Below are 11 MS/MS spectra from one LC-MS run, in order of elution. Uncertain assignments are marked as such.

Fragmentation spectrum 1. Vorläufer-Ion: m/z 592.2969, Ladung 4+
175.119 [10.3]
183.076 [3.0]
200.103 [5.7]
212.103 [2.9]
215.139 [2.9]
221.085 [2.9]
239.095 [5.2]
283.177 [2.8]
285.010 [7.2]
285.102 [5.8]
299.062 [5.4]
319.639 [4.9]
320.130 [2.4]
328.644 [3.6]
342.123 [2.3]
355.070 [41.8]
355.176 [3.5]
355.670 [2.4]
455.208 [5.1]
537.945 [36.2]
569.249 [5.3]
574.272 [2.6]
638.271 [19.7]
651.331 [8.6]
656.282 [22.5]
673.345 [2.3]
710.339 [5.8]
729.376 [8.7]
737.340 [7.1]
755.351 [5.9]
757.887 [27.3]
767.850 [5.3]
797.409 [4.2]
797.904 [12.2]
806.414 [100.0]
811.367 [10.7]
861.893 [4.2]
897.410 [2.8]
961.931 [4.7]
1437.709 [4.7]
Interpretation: M[Oxidation]HGINSVPGGVNNNLSIAERDR 0.90
Peaks accounted for:
175.119 [10.3] = y1
183.076 [3.0] = unassigned
200.103 [5.7] = unassigned
212.103 [2.9] = internal PGG
215.139 [2.9] = unassigned
221.085 [2.9] = unassigned
239.095 [5.2] = unassigned
283.177 [2.8] = unassigned
285.010 [7.2] = unassigned
285.102 [5.8] = b2
299.062 [5.4] = unassigned
319.639 [4.9] = b6-H2O++
320.130 [2.4] = b6-NH3++
328.644 [3.6] = b6++
342.123 [2.3] = b3
355.070 [41.8] = unassigned
355.176 [3.5] = unassigned
355.670 [2.4] = unassigned
455.208 [5.1] = b4
537.945 [36.2] = y15+++
569.249 [5.3] = b5
574.272 [2.6] = unassigned
638.271 [19.7] = b6-H2O
651.331 [8.6] = y11++
656.282 [22.5] = b6
673.345 [2.3] = unassigned
710.339 [5.8] = unassigned
729.376 [8.7] = y13++
737.340 [7.1] = b7-H2O
755.351 [5.9] = b7
757.887 [27.3] = y14++
767.850 [5.3] = unassigned
797.409 [4.2] = y15-H2O++
797.904 [12.2] = y15-NH3++
806.414 [100.0] = y15++
811.367 [10.7] = unassigned
861.893 [4.2] = unassigned
897.410 [2.8] = unassigned
961.931 [4.7] = unassigned
1437.709 [4.7] = unassigned

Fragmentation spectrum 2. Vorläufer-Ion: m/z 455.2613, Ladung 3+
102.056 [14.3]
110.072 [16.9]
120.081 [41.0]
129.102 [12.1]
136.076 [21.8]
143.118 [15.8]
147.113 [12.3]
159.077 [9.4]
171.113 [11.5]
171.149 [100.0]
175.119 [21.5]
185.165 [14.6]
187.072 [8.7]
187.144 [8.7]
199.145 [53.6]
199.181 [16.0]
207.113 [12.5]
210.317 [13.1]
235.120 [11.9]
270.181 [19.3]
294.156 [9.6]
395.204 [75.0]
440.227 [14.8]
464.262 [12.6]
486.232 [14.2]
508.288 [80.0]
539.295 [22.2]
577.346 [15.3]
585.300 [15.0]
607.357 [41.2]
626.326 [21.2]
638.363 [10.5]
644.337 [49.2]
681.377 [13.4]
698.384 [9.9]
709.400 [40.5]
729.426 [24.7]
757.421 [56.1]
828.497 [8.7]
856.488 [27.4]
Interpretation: IRESGTIVLGYR 0.90
Peaks accounted for:
102.056 [14.3] = imm E
110.072 [16.9] = unassigned
120.081 [41.0] = unassigned
129.102 [12.1] = unassigned
136.076 [21.8] = imm Y
143.118 [15.8] = internal LG-CO
147.113 [12.3] = unassigned
159.077 [9.4] = internal GT
171.113 [11.5] = internal LG
171.149 [100.0] = unassigned
175.119 [21.5] = y1
185.165 [14.6] = unassigned
187.072 [8.7] = unassigned
187.144 [8.7] = unassigned
199.145 [53.6] = unassigned
199.181 [16.0] = unassigned
207.113 [12.5] = unassigned
210.317 [13.1] = unassigned
235.120 [11.9] = unassigned
270.181 [19.3] = internal VLG
294.156 [9.6] = unassigned
395.204 [75.0] = y3
440.227 [14.8] = unassigned
464.262 [12.6] = unassigned
486.232 [14.2] = unassigned
508.288 [80.0] = y4
539.295 [22.2] = unassigned
577.346 [15.3] = unassigned
585.300 [15.0] = unassigned
607.357 [41.2] = y5
626.326 [21.2] = b6-H2O
638.363 [10.5] = unassigned
644.337 [49.2] = b6
681.377 [13.4] = unassigned
698.384 [9.9] = unassigned
709.400 [40.5] = unassigned
729.426 [24.7] = a7
757.421 [56.1] = b7
828.497 [8.7] = a8
856.488 [27.4] = b8

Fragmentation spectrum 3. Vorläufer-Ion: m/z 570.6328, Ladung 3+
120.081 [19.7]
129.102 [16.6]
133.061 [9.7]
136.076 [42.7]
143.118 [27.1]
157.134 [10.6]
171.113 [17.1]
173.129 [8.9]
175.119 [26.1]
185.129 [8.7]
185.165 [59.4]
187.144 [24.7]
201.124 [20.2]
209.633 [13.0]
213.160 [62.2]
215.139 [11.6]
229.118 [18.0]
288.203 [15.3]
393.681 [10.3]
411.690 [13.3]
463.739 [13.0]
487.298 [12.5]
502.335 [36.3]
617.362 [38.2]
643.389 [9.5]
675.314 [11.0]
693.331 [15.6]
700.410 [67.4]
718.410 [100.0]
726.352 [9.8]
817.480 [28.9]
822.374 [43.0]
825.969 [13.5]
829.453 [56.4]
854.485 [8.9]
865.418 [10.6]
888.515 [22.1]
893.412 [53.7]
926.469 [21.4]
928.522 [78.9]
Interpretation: QRGYSTEAVTDTILR 0.99
Peaks accounted for:
120.081 [19.7] = unassigned
129.102 [16.6] = unassigned
133.061 [9.7] = unassigned
136.076 [42.7] = imm Y
143.118 [27.1] = internal AV-CO
157.134 [10.6] = unassigned
171.113 [17.1] = internal AV
173.129 [8.9] = internal VT-CO
175.119 [26.1] = y1
185.129 [8.7] = unassigned
185.165 [59.4] = unassigned
187.144 [24.7] = internal TI-CO
201.124 [20.2] = internal VT
209.633 [13.0] = unassigned
213.160 [62.2] = unassigned
215.139 [11.6] = internal TI
229.118 [18.0] = unassigned
288.203 [15.3] = y2
393.681 [10.3] = unassigned
411.690 [13.3] = b7++
463.739 [13.0] = unassigned
487.298 [12.5] = unassigned
502.335 [36.3] = y4
617.362 [38.2] = y5
643.389 [9.5] = unassigned
675.314 [11.0] = unassigned
693.331 [15.6] = b6
700.410 [67.4] = unassigned
718.410 [100.0] = y6
726.352 [9.8] = unassigned
817.480 [28.9] = y7
822.374 [43.0] = b7
825.969 [13.5] = unassigned
829.453 [56.4] = unassigned
854.485 [8.9] = unassigned
865.418 [10.6] = a8
888.515 [22.1] = y8
893.412 [53.7] = b8
926.469 [21.4] = unassigned
928.522 [78.9] = unassigned
Likely co-fragmented peptide: IVVEGGVAAGIR/2 at m/z 570.84, with 213.160 [b2], 487.298 [y5], 643.389 [y7], 700.410 [y8], 829.453 [y9], 928.522 [y10]

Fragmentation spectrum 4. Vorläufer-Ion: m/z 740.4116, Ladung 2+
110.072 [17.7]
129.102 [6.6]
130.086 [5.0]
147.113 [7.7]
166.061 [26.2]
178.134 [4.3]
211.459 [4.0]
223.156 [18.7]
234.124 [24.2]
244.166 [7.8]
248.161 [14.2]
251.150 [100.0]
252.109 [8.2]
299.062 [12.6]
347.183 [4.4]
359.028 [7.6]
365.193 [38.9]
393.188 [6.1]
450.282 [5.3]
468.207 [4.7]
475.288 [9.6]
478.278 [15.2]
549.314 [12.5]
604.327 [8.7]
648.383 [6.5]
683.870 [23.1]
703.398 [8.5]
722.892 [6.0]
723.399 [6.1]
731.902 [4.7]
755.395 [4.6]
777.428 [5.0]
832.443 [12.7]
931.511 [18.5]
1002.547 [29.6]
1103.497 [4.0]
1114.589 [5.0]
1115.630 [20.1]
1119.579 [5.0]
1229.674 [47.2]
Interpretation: LHNLAVEVENITK 0.99
Peaks accounted for:
110.072 [17.7] = imm H
129.102 [6.6] = y1-H2O
130.086 [5.0] = y1-NH3
147.113 [7.7] = y1
166.061 [26.2] = unassigned
178.134 [4.3] = unassigned
211.459 [4.0] = unassigned
223.156 [18.7] = a2
234.124 [24.2] = unassigned
244.166 [7.8] = unassigned
248.161 [14.2] = y2
251.150 [100.0] = b2
252.109 [8.2] = internal HN
299.062 [12.6] = unassigned
347.183 [4.4] = b3-H2O
359.028 [7.6] = unassigned
365.193 [38.9] = b3
393.188 [6.1] = unassigned
450.282 [5.3] = a4
468.207 [4.7] = unassigned
475.288 [9.6] = y4
478.278 [15.2] = b4
549.314 [12.5] = b5
604.327 [8.7] = y5
648.383 [6.5] = b6
683.870 [23.1] = y12++
703.398 [8.5] = y6
722.892 [6.0] = unassigned
723.399 [6.1] = unassigned
731.902 [4.7] = parent-NH3++
755.395 [4.6] = unassigned
777.428 [5.0] = b7
832.443 [12.7] = y7
931.511 [18.5] = y8
1002.547 [29.6] = y9
1103.497 [4.0] = unassigned
1114.589 [5.0] = unassigned
1115.630 [20.1] = y10
1119.579 [5.0] = b10
1229.674 [47.2] = y11

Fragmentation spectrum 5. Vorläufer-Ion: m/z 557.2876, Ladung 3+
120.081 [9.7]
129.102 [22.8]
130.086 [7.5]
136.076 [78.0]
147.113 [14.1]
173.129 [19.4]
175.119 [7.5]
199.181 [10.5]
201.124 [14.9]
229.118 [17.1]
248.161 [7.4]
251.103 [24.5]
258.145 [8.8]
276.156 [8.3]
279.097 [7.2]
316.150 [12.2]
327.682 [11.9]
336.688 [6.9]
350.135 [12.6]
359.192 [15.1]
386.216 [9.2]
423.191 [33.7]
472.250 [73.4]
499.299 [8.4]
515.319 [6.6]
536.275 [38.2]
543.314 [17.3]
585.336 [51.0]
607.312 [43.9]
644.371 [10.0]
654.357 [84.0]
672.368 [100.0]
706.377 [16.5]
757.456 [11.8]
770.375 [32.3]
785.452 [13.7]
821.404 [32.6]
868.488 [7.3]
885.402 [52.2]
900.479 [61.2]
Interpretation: RVTDISIDYAIM[Oxidation]EK 0.99
Peaks accounted for:
120.081 [9.7] = b2-NH3++
129.102 [22.8] = y1-H2O
130.086 [7.5] = y1-NH3
136.076 [78.0] = imm Y
147.113 [14.1] = y1
173.129 [19.4] = internal VT-CO
175.119 [7.5] = unassigned
199.181 [10.5] = unassigned
201.124 [14.9] = internal VT
229.118 [17.1] = internal DI
248.161 [7.4] = unassigned
251.103 [24.5] = internal DY-CO
258.145 [8.8] = y2-H2O
276.156 [8.3] = y2
279.097 [7.2] = internal DY
316.150 [12.2] = internal VTD
327.682 [11.9] = b6-H2O++
336.688 [6.9] = b6++
350.135 [12.6] = internal DYA
359.192 [15.1] = y3-CH4SO
386.216 [9.2] = unassigned
423.191 [33.7] = y3
472.250 [73.4] = b4
499.299 [8.4] = unassigned
515.319 [6.6] = unassigned
536.275 [38.2] = y4
543.314 [17.3] = y5-CH4SO
585.336 [51.0] = b5
607.312 [43.9] = y5
644.371 [10.0] = a6
654.357 [84.0] = b6-H2O
672.368 [100.0] = b6
706.377 [16.5] = y6-CH4SO
757.456 [11.8] = a7
770.375 [32.3] = y6
785.452 [13.7] = b7
821.404 [32.6] = y7-CH4SO
868.488 [7.3] = unassigned
885.402 [52.2] = y7
900.479 [61.2] = b8

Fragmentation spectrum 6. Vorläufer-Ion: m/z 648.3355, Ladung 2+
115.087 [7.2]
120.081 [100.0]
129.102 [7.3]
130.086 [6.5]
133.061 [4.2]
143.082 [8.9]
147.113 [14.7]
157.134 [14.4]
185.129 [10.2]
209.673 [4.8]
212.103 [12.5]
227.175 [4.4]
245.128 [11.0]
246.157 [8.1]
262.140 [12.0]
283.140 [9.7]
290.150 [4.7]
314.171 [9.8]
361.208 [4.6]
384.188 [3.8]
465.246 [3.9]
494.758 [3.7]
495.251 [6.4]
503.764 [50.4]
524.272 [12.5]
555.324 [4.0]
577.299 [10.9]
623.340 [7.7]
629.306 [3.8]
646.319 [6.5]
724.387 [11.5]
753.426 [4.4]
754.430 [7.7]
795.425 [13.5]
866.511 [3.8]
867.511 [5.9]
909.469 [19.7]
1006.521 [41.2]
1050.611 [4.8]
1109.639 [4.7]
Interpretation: AAFPNATVYVDK 0.99
Peaks accounted for:
115.087 [7.2] = a2
120.081 [100.0] = imm F
129.102 [7.3] = y1-H2O
130.086 [6.5] = y1-NH3
133.061 [4.2] = unassigned
143.082 [8.9] = b2
147.113 [14.7] = y1
157.134 [14.4] = unassigned
185.129 [10.2] = unassigned
209.673 [4.8] = unassigned
212.103 [12.5] = internal PN
227.175 [4.4] = unassigned
245.128 [11.0] = internal FP
246.157 [8.1] = unassigned
262.140 [12.0] = y2
283.140 [9.7] = internal PNA
290.150 [4.7] = b3
314.171 [9.8] = unassigned
361.208 [4.6] = y3
384.188 [3.8] = internal PNAT
465.246 [3.9] = unassigned
494.758 [3.7] = y9-H2O++
495.251 [6.4] = y9-NH3++
503.764 [50.4] = y9++
524.272 [12.5] = y4
555.324 [4.0] = unassigned
577.299 [10.9] = y10++
623.340 [7.7] = y5
629.306 [3.8] = unassigned
646.319 [6.5] = internal PNATVY
724.387 [11.5] = y6
753.426 [4.4] = unassigned
754.430 [7.7] = unassigned
795.425 [13.5] = y7
866.511 [3.8] = unassigned
867.511 [5.9] = unassigned
909.469 [19.7] = y8
1006.521 [41.2] = y9
1050.611 [4.8] = unassigned
1109.639 [4.7] = unassigned

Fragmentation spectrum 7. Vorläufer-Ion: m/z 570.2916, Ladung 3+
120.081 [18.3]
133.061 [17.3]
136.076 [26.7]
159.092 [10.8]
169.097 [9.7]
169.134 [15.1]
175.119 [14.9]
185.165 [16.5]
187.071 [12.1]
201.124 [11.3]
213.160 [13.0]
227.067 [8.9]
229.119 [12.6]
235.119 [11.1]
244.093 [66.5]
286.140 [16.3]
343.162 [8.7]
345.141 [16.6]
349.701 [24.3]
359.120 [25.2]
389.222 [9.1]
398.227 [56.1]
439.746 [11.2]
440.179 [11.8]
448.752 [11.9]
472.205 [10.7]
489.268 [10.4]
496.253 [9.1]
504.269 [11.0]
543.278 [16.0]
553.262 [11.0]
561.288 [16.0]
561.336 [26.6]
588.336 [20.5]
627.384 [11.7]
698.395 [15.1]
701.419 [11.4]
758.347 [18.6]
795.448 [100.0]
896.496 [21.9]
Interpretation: QGAIQTMDYLVDQVK 0.60
Peaks accounted for:
120.081 [18.3] = unassigned
133.061 [17.3] = unassigned
136.076 [26.7] = imm Y
159.092 [10.8] = unassigned
169.097 [9.7] = unassigned
169.134 [15.1] = unassigned
175.119 [14.9] = unassigned
185.165 [16.5] = unassigned
187.071 [12.1] = unassigned
201.124 [11.3] = unassigned
213.160 [13.0] = unassigned
227.067 [8.9] = unassigned
229.119 [12.6] = unassigned
235.119 [11.1] = unassigned
244.093 [66.5] = unassigned
286.140 [16.3] = unassigned
343.162 [8.7] = unassigned
345.141 [16.6] = unassigned
349.701 [24.3] = unassigned
359.120 [25.2] = unassigned
389.222 [9.1] = unassigned
398.227 [56.1] = unassigned
439.746 [11.2] = unassigned
440.179 [11.8] = unassigned
448.752 [11.9] = unassigned
472.205 [10.7] = unassigned
489.268 [10.4] = y4
496.253 [9.1] = unassigned
504.269 [11.0] = unassigned
543.278 [16.0] = unassigned
553.262 [11.0] = unassigned
561.288 [16.0] = unassigned
561.336 [26.6] = unassigned
588.336 [20.5] = y5
627.384 [11.7] = unassigned
698.395 [15.1] = unassigned
701.419 [11.4] = y6
758.347 [18.6] = unassigned
795.448 [100.0] = unassigned
896.496 [21.9] = unassigned

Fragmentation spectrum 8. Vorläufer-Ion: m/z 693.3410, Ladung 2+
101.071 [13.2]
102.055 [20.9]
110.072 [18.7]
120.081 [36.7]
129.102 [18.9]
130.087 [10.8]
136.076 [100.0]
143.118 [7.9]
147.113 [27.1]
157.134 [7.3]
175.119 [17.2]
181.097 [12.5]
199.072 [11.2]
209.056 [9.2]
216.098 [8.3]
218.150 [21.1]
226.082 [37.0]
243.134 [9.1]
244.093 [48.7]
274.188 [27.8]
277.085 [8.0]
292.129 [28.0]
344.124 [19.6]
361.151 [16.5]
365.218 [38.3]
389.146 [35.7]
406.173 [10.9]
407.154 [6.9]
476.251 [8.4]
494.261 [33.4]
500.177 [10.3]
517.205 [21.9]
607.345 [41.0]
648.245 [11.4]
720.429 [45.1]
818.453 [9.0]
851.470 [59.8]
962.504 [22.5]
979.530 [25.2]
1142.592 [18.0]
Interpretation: ENYQMLLEFAK 0.99
Peaks accounted for:
101.071 [13.2] = imm Q
102.055 [20.9] = a1
110.072 [18.7] = unassigned
120.081 [36.7] = imm F
129.102 [18.9] = y1-H2O
130.087 [10.8] = y1-NH3
136.076 [100.0] = imm Y
143.118 [7.9] = unassigned
147.113 [27.1] = y1
157.134 [7.3] = unassigned
175.119 [17.2] = unassigned
181.097 [12.5] = unassigned
199.072 [11.2] = unassigned
209.056 [9.2] = unassigned
216.098 [8.3] = a2
218.150 [21.1] = y2
226.082 [37.0] = b2-H2O
243.134 [9.1] = internal LE
244.093 [48.7] = b2
274.188 [27.8] = unassigned
277.085 [8.0] = unassigned
292.129 [28.0] = internal YQ
344.124 [19.6] = unassigned
361.151 [16.5] = unassigned
365.218 [38.3] = y3
389.146 [35.7] = b3-H2O
406.173 [10.9] = internal NYQ
407.154 [6.9] = b3
476.251 [8.4] = y4-H2O
494.261 [33.4] = y4
500.177 [10.3] = unassigned
517.205 [21.9] = b4-H2O
607.345 [41.0] = y5
648.245 [11.4] = b5-H2O
720.429 [45.1] = y6
818.453 [9.0] = unassigned
851.470 [59.8] = y7
962.504 [22.5] = y8-NH3
979.530 [25.2] = y8
1142.592 [18.0] = y9

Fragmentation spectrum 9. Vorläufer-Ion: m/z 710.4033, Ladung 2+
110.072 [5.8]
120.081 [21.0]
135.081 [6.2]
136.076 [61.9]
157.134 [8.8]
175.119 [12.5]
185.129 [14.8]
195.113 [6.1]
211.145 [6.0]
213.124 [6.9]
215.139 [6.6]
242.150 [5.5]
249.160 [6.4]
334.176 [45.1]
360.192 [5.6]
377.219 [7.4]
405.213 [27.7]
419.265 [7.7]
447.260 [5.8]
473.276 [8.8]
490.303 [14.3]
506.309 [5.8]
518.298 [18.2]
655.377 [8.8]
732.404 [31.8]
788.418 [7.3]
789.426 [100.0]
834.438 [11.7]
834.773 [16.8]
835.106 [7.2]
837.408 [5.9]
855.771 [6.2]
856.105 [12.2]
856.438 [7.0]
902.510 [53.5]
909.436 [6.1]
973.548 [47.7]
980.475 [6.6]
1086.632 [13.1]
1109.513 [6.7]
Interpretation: LGYLAIGPELFAR 0.99
Peaks accounted for:
110.072 [5.8] = unassigned
120.081 [21.0] = imm F
135.081 [6.2] = unassigned
136.076 [61.9] = imm Y
157.134 [8.8] = internal LA-CO
175.119 [12.5] = y1
185.129 [14.8] = internal LA
195.113 [6.1] = unassigned
211.145 [6.0] = unassigned
213.124 [6.9] = unassigned
215.139 [6.6] = unassigned
242.150 [5.5] = internal AIG
249.160 [6.4] = unassigned
334.176 [45.1] = b3
360.192 [5.6] = unassigned
377.219 [7.4] = unassigned
405.213 [27.7] = internal GYLA
419.265 [7.7] = a4
447.260 [5.8] = b4
473.276 [8.8] = unassigned
490.303 [14.3] = a5
506.309 [5.8] = y4
518.298 [18.2] = b5
655.377 [8.8] = unassigned
732.404 [31.8] = y6
788.418 [7.3] = unassigned
789.426 [100.0] = y7
834.438 [11.7] = unassigned
834.773 [16.8] = unassigned
835.106 [7.2] = unassigned
837.408 [5.9] = unassigned
855.771 [6.2] = unassigned
856.105 [12.2] = unassigned
856.438 [7.0] = unassigned
902.510 [53.5] = y8
909.436 [6.1] = unassigned
973.548 [47.7] = y9
980.475 [6.6] = unassigned
1086.632 [13.1] = y10
1109.513 [6.7] = unassigned

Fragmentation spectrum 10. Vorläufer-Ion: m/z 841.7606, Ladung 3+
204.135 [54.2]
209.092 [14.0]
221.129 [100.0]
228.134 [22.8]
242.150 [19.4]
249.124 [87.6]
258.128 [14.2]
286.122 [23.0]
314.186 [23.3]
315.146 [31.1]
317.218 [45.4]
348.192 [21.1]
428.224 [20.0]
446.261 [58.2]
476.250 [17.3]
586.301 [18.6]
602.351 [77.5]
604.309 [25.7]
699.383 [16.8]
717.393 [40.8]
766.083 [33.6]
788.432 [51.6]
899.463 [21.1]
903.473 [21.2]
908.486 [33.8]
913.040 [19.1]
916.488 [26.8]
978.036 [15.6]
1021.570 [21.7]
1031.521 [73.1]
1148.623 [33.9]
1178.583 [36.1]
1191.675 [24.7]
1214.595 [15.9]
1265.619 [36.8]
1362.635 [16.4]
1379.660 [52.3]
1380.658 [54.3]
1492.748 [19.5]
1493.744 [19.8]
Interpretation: TFVQGALWQINSFDQWGVELGK 0.99
Peaks accounted for:
204.135 [54.2] = y2
209.092 [14.0] = unassigned
221.129 [100.0] = a2
228.134 [22.8] = internal VQ
242.150 [19.4] = internal QI
249.124 [87.6] = b2
258.128 [14.2] = unassigned
286.122 [23.0] = unassigned
314.186 [23.3] = unassigned
315.146 [31.1] = internal WQ
317.218 [45.4] = y3
348.192 [21.1] = b3
428.224 [20.0] = unassigned
446.261 [58.2] = y4
476.250 [17.3] = b4
586.301 [18.6] = b6-H2O
602.351 [77.5] = y6
604.309 [25.7] = b6
699.383 [16.8] = b7-H2O
717.393 [40.8] = b7
766.083 [33.6] = unassigned
788.432 [51.6] = y7
899.463 [21.1] = y8-NH3
903.473 [21.2] = b8
908.486 [33.8] = unassigned
913.040 [19.1] = unassigned
916.488 [26.8] = y8
978.036 [15.6] = unassigned
1021.570 [21.7] = unassigned
1031.521 [73.1] = unassigned
1148.623 [33.9] = unassigned
1178.583 [36.1] = y10
1191.675 [24.7] = unassigned
1214.595 [15.9] = unassigned
1265.619 [36.8] = y11
1362.635 [16.4] = y12-NH3
1379.660 [52.3] = y12
1380.658 [54.3] = y12 13C
1492.748 [19.5] = b13
1493.744 [19.8] = b13 13C

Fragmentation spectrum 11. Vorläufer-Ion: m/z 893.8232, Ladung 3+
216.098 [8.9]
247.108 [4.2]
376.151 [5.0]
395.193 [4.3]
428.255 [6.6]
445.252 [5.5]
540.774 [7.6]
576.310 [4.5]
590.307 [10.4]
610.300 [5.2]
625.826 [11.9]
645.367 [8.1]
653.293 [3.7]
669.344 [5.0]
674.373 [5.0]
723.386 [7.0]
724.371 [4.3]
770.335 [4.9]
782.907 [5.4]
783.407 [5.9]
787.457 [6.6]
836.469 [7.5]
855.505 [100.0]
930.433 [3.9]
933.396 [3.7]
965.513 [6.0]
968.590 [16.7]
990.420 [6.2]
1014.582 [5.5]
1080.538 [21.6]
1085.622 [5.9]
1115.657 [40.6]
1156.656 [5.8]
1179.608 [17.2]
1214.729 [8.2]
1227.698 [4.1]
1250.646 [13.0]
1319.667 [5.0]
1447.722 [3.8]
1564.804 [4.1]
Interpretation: DLMLHIIEDVASQVFIPLTVGGGVR 0.99
Peaks accounted for:
216.098 [8.9] = internal SQ
247.108 [4.2] = unassigned
376.151 [5.0] = unassigned
395.193 [4.3] = unassigned
428.255 [6.6] = y9++
445.252 [5.5] = y5
540.774 [7.6] = b9++
576.310 [4.5] = unassigned
590.307 [10.4] = b10++
610.300 [5.2] = b5
625.826 [11.9] = b11++
645.367 [8.1] = y7
653.293 [3.7] = unassigned
669.344 [5.0] = b12++
674.373 [5.0] = unassigned
723.386 [7.0] = b6
724.371 [4.3] = b13-H2O++
770.335 [4.9] = unassigned
782.907 [5.4] = b14++
783.407 [5.9] = b14++ 13C
787.457 [6.6] = unassigned
836.469 [7.5] = b7
855.505 [100.0] = y9
930.433 [3.9] = unassigned
933.396 [3.7] = unassigned
965.513 [6.0] = b8
968.590 [16.7] = y10
990.420 [6.2] = unassigned
1014.582 [5.5] = unassigned
1080.538 [21.6] = b9
1085.622 [5.9] = unassigned
1115.657 [40.6] = y11
1156.656 [5.8] = unassigned
1179.608 [17.2] = b10
1214.729 [8.2] = y12
1227.698 [4.1] = unassigned
1250.646 [13.0] = b11
1319.667 [5.0] = b12-H2O
1447.722 [3.8] = b13-H2O
1564.804 [4.1] = b14

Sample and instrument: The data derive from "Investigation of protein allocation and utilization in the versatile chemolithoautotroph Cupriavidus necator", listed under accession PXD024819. This sample is of Cupriavidus necator H16 origin. The study asks how the chemolithoautotroph Cupriavidus necator H16 allocates its proteome across growth conditions. Cells were grown in chemostats limited by fructose, formate, succinate or ammonium, with the dilution (growth) rate raised stepwise from 0.05 to 0.25 per hour. Steady-state proteomes were quantified label-free and used to constrain a resource balance analysis model. Sample conditions: strain: H16 (DSM 428); genome: GCA_000009285.2; material: whole cells; setting: chemostat steady state; medium: minimal medium, ammonium limitation (fructose carbon source); dilution rate: 0.25 per hour. Peptides were generated by digestion with trypsin. Acquired on Q Exactive HF with HCD.